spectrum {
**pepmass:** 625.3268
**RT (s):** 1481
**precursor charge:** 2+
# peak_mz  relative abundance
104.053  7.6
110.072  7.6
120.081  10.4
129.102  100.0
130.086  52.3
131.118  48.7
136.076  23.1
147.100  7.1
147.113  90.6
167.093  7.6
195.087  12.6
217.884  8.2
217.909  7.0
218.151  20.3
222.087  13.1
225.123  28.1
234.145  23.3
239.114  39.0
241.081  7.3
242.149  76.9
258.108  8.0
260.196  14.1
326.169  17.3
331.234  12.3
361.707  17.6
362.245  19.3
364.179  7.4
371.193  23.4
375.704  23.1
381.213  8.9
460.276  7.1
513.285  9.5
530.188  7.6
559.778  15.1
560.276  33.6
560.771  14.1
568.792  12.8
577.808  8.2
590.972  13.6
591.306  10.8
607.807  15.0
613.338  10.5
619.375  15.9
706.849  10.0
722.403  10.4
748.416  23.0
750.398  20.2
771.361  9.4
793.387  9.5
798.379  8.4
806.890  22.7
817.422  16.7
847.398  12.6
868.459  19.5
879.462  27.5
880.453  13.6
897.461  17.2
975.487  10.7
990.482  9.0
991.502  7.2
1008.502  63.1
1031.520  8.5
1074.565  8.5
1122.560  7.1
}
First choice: LQEMESAVKSK
How sure: high
Modified residues: none
Chemical formula: C52H92N14O19S
Theoretical neutral mass: 1248.6384 Da
Matched intensity: 50%
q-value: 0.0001
From protein: Myosin-9 (Myh9, Q8VDD5)
Measured neutral mass: 1248.639 Da
Order not shown by the fragments: S6-V8
Matched peaks: 147.113 [y1], 234.145 [y2], 362.245 [y3], 619.375 [y6], 748.416 [y7], 879.462 [y8], 1008.502 [y9], 568.792 [y10(2+)], 242.149 [b2], 371.193 [b3], 129.102 [y1-H2O], 130.086 [y1-NH3], 990.482 [y9-H2O], 559.778 [y10-H2O(2+)], 560.276 [y10-NH3(2+)], 225.123 [b2-NH3], 258.108 [int. QE], 104.053 [imm M]
Probable second peptide in the scan: THQRQVFKEEEEAIK/3 at m/z 624.66, with 239.114 [b2], 260.196 [y2], 331.234 [y3], 460.276 [y4], 750.398 [b6], 847.398 [y7], 1122.560 [y9]

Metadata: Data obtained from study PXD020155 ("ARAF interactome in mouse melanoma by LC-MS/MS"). Material from Mus musculus was analysed. Experimental condition: strain: NRAS-mutated mouse melanoma cells; material: cultured melanoma cells; medium: HAM F-12 with 10% fetal bovine serum; extract: anti-ARAF immunoprecipitation, on-bead tryptic digest. The proteins underwent trypsin digestion. Setup: Q Exactive HF-X, HCD.